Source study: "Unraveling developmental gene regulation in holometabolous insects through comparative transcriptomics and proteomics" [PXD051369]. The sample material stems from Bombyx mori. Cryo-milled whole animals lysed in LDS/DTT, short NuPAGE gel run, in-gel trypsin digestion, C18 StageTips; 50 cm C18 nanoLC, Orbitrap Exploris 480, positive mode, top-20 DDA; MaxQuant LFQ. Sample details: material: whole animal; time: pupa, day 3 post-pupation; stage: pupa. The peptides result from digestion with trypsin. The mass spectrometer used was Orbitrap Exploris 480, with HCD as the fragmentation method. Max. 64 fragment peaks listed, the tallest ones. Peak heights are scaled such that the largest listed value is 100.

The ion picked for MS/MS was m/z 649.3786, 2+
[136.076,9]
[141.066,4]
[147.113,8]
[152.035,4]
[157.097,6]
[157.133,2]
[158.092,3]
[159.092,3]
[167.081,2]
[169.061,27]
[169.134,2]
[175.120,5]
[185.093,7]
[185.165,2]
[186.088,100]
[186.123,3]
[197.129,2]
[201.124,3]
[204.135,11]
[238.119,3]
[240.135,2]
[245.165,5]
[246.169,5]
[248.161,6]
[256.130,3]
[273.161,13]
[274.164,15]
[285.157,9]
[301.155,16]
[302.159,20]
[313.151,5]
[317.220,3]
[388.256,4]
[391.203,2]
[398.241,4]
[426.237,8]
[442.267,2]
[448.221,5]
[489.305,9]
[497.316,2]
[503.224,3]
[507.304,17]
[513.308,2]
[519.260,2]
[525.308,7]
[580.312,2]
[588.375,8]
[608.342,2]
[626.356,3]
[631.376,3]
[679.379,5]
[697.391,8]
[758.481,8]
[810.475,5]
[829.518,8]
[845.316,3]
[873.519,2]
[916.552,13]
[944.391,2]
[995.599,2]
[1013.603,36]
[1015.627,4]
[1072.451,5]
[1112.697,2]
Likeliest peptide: GQVPSAGIVTAIGK (prob. 0.99)
Modified residues: none
Elemental formula: C57H100N16O18
Error: +1.9 ppm
Species: Bombyx mori
Observed mass: 1296.743 Da
Assignments:
y1 147.113
y2 204.135
y3 317.220
y4 388.256
y5 489.305
y6 588.375
y8 758.481
y9 829.518
y10 916.552
y11 1013.603
y11++ 507.304
b2 186.088
b3 285.157
y2-H2O 186.123
y11-H2O 995.599
b2-NH3 169.061
a2 158.092
int PS-CO 157.097
int PS-H2O 167.081
int VP-CO 169.134
int PS 185.093
int VP 197.129
int VT 201.124
int PSA-H2O 238.119
int PSA 256.130
int PSAG 313.151
int PSAGI 426.237
int PSAGIV 525.308